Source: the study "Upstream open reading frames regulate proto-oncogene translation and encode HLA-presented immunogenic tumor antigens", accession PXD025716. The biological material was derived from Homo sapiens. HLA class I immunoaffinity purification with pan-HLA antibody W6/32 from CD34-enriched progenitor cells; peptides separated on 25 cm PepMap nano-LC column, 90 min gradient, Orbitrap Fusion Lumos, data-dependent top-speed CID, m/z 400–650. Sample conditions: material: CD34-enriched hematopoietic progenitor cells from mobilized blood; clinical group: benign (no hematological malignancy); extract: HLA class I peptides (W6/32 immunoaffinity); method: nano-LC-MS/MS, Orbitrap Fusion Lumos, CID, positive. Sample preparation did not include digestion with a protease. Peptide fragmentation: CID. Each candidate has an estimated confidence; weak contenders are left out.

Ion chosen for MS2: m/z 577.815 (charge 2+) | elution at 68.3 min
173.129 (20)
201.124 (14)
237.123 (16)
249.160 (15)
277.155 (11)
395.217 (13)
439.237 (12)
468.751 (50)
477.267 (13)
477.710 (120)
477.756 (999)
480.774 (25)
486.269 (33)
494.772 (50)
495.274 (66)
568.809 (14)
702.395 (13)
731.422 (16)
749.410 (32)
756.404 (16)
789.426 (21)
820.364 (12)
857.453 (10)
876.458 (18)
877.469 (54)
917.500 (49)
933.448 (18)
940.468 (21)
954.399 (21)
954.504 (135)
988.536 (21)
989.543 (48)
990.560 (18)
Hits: {"SLPTFRSSLF": "99%"}
Molecular formula: C54H83N13O15
Explained intensity: 74%
Source protein: Platelet glycoprotein Ib alpha chain (GP1BA, P07359)
Protein's organism: Homo sapiens
Ion assignments:
173.129,a2
201.124,b2
395.217,b7++
468.751,y8-H2O++
477.756,y8++
486.269,b9-H2O++
495.274,b9++
568.809,prec-H2O++
702.395,b6
756.404,y6
789.426,b7
857.453,y7
876.458,b8
954.504,y8
989.543,b9
Looks chimeric with: IYQGRLWAF, charge 2, m/z 577.31; its peaks: y2 237.123, b2 277.155, b6 731.422, y6 749.410, y7 877.469, b7 917.500, b8 988.536